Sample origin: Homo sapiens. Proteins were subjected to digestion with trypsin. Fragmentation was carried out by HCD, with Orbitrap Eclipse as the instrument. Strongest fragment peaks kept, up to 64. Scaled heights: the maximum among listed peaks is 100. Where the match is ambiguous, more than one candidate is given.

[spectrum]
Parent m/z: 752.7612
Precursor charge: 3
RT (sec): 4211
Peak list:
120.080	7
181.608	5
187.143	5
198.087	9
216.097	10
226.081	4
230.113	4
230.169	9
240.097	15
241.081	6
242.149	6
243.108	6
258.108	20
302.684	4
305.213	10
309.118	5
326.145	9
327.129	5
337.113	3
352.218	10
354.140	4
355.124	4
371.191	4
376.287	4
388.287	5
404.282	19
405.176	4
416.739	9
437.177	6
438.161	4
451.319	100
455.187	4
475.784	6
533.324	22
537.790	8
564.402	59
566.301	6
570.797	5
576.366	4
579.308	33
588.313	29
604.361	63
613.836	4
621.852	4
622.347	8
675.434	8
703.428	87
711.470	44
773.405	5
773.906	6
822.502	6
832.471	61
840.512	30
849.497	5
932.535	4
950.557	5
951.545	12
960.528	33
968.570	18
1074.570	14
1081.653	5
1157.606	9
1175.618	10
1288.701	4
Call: (+304.21)-VEAVEQNTLQEFLK(+304.21)
Confidence: very high
Modified residues: a TMTpro tag on the N-terminus and a TMTpro tag on K14 | Molecular formula: C89[13C]14H168N20[15N]4O31 | Calculated monoisotopic mass: 2255.2658 Da | Protein: SH3 domain-binding glutamic acid-rich-like protein 3 (SH3BGRL3, Q9H299) | Residues: 78-91 | Species: Homo sapiens | Measured neutral mass: 2255.262 Da | Peptide ends: one end was not made by the enzyme | Order not shown by the fragments: none
Fragment assignments:
- y1, 451.32
- b4, 703.43
- b3, 604.36
- b5, 832.47
- y2, 564.40
- y3, 711.47
- b6, 960.53
- y4, 840.51
- b2, 533.32
- internal EQ, 258.11
- b1, 404.28
- y5, 968.57
- internal EQ-H2O, 240.10
- b7, 1074.57
- y5-NH3, 951.55
- internal NT, 216.10
- cleaved tag, 305.21
- b8, 1175.62
- b8-H2O, 1157.61
- internal NT-H2O, 198.09
- a4, 675.43
- F immonium, 120.08
- internal QN, 243.11
- y4-H2O, 822.50
- internal LQ, 242.15
- y5-H2O^2, 475.78
- y6, 1081.65
- y5-H2O, 950.56
- internal QEF, 405.18
- a6, 932.54
- b9, 1288.70
- a1, 376.29
- a3, 576.37
- internal LQE, 371.19
- internal EQ-CO, 230.11